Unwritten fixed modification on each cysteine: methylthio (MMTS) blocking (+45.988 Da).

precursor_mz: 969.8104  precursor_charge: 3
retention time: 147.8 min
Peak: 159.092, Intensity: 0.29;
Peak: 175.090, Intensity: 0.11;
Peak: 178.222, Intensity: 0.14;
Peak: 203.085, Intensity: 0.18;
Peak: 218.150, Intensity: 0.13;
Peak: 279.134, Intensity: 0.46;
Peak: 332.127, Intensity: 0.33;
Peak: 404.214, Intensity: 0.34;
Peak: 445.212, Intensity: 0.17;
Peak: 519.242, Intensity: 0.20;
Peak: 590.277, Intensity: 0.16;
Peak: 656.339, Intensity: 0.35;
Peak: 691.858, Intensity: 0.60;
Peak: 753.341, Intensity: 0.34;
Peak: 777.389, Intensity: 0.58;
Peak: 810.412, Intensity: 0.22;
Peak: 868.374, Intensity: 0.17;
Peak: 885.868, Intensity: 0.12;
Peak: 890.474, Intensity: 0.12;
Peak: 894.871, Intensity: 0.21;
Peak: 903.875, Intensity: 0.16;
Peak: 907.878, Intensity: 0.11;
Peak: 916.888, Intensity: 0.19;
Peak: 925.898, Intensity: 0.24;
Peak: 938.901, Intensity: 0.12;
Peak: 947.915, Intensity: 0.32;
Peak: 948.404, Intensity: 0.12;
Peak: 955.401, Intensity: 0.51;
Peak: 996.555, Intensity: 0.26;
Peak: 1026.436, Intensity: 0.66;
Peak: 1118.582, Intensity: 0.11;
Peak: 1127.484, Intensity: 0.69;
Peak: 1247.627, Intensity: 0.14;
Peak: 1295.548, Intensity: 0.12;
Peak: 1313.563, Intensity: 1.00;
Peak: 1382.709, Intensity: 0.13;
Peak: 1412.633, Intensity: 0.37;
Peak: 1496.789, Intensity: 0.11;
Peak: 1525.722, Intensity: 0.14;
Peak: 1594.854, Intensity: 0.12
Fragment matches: 218.150 y(2) +AK | 404.214 y(4) +GE | 519.242 y(5) +D | 590.277 y(6) +A | 753.341 y(7) +Y | 868.374 y(8) +D | 955.401 y(9) +S | 1026.436 y(10) +A | 1127.484 y(11) +T | 1313.563 y(12) +W | 1412.633 y(13) +V | 1525.722 y(14) +L | 203.085 b(2) +AM | 332.127 b(3) +E | 445.212 b(4) +L | 996.555 b(9) | 656.339 b(12)(2+) +SNN | 1382.709 b(13) +A | 691.858 b(13)(2+) | 1594.854 b(15) +LV | 1295.548 y(12)-18 | 175.090 a(2) | 159.092 imm(W)
Best match: AMELKPLNVSNNALVWTASDYADGEAK
Confidence in the match: 99%
Monoisotopic mass: 2906.4120 Da
Precursor error: -0.9 ppm
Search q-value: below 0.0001
Protein: E3 SUMO-protein ligase RanBP2 (Ranbp2, Q9ERU9)
Measured neutral mass: 2906.409 Da

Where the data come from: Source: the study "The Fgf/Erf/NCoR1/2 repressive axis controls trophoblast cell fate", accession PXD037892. Source organism: Mus musculus. Experimental condition: strain: TSGFP trophoblast stem cell line; material: trophoblast stem cells; genotype: Tbl1x-3xFlag overexpression; treatment: PD0325901; dose: 3 µM; extract: anti-FLAG co-immunoprecipitation of nuclear extract, on-bead digest; method: Orbitrap Fusion Lumos. The digestion used trypsin. Precursor fragmentation: HCD.